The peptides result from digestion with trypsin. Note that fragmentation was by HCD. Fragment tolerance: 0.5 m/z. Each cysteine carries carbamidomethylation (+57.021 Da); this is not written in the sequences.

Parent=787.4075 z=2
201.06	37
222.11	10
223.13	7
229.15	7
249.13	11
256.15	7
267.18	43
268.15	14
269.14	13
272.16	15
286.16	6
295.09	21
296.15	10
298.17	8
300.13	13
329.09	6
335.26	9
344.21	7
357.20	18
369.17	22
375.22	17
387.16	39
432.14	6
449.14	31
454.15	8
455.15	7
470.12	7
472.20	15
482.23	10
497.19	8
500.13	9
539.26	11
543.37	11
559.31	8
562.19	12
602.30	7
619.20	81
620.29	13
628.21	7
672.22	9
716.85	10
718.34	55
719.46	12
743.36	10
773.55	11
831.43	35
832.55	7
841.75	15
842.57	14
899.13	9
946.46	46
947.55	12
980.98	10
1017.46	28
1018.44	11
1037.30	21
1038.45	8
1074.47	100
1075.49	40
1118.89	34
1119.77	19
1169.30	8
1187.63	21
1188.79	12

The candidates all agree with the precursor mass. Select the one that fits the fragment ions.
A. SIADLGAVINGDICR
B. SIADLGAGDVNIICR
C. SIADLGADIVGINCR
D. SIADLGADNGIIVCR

Answer: C, SIADLGADIVGINCR.

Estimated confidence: near certain, 99%
Peak identities:
201.06  b2
272.16  b3
335.26  y2
369.17  b4-H2O
387.16  b4
432.14  y3-NH3
449.14  y3
472.20  a5
482.23  b5-H2O
500.13  b5 or y9-H2O 2+
539.26  b6-H2O
562.19  y4
602.30  y5-NH3
619.20  y5
620.29  y5 M+1
628.21  b7
718.34  y6
719.46  y6 M+1
743.36  b8
831.43  y7
832.55  y7 M+1
946.46  y8
947.55  y8 M+1
1017.46  y9
1018.44  y9 M+1
1074.47  y10
1075.49  y10 M+1
1187.63  y11
1188.79  y11 M+1